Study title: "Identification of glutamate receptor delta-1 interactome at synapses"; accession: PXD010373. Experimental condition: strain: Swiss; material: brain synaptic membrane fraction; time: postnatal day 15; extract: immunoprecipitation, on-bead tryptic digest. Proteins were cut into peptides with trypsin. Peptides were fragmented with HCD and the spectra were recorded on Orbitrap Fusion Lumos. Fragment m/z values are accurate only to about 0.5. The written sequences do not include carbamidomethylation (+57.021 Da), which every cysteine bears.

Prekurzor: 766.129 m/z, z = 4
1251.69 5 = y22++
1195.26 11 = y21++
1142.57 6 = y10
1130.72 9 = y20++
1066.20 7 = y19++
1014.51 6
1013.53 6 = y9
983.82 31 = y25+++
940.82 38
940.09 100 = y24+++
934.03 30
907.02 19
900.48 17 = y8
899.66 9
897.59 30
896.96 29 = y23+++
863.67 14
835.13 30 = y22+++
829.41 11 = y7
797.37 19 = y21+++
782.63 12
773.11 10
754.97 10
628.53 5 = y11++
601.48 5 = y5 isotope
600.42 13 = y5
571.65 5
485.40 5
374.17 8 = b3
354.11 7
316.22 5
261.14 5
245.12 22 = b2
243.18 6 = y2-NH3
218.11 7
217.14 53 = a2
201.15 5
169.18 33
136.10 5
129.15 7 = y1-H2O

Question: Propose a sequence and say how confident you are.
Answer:
  LMEWLEESEKSLDSELEIANDPDKIK (very high, 99%)

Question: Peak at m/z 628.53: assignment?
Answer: The peak at m/z 628.53 belongs to y11++, i.e. the last 11 residues (LEIANDPDKIK), charge 2+.

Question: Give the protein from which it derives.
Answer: Dystonin (Dst, Q91ZU6), residues 6538 to 6563.

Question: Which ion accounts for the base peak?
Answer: The signal at m/z 940.09 corresponds to y24+++, namely the last 24 residues (EWLEESEKSLDSELEIANDPDKIK), charge 3+.

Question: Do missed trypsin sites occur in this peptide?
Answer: 2, namely after K10 and K24.